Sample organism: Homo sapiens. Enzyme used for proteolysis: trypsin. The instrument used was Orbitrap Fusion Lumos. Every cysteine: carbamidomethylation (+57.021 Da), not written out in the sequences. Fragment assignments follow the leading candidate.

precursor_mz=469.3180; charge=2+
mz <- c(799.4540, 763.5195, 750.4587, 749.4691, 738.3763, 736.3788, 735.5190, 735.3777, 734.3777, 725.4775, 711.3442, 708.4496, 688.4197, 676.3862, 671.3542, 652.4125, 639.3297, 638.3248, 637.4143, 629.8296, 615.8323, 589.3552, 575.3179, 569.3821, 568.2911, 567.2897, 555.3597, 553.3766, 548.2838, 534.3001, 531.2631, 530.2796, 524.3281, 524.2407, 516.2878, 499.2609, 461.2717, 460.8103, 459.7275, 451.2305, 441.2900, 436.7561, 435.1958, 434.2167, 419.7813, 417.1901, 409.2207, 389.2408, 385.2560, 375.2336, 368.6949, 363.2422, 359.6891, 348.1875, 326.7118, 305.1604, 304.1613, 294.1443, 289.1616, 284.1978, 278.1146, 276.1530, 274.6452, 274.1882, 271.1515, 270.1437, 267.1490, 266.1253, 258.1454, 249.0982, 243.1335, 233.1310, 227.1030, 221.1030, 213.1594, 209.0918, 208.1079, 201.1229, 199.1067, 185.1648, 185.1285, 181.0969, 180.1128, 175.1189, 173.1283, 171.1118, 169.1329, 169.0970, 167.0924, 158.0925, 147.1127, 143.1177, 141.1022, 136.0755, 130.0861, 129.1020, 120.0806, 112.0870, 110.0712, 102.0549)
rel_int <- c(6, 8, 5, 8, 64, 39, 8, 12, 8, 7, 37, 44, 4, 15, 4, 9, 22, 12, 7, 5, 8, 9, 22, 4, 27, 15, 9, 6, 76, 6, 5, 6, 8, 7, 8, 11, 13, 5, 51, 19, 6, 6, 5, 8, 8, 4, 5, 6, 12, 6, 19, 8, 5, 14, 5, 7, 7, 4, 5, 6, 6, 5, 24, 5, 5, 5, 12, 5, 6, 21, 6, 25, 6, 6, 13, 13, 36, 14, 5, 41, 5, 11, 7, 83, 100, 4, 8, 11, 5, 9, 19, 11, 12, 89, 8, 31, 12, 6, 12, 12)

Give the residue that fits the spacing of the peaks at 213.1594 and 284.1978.
Between the peaks lies a gap of 71.0384, matching alanine (A), for which the residue mass is 71.0371.

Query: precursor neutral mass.
936.621 Da, which is the difference m/z − 1.00728 multiplied by 2.

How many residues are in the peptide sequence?
Number of residues: 8.

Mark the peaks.
| m/z | ion |
|---|---|
| 175.12 | y_1 +R |
| 385.26 | y_3 +PI |
| 725.48 | y_6 +AIR |
| 363.24 | y_6++ |
| 419.78 | y_7++ +I |
| 213.16 | b_2 +VI |
| 284.20 | b_3 +A |
| 553.38 | b_5 +IR |
| 763.52 | b_7 +PI |
| 158.09 | y_1-NH3 |
| 524.33 | y_4-NH3 |
| 637.41 | y_5-NH3 |
| 708.45 | y_6-NH3 |
| 185.16 | a_2 |
| 735.52 | a_7 |
| 460.81 | prec-NH3++ |
| 112.09 | immonium R-NH3 |

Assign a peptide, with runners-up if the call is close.
VIAIRPIR [0.90]

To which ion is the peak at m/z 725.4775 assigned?
That's y_6 at m/z 725.4775, in other words the last 6 residues (AIRPIR), charge 1+.

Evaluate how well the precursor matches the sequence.
From the calculated m/z, 469.3189, an error of -1.9 ppm follows.

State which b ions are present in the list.
b2, b3, b5 and b7.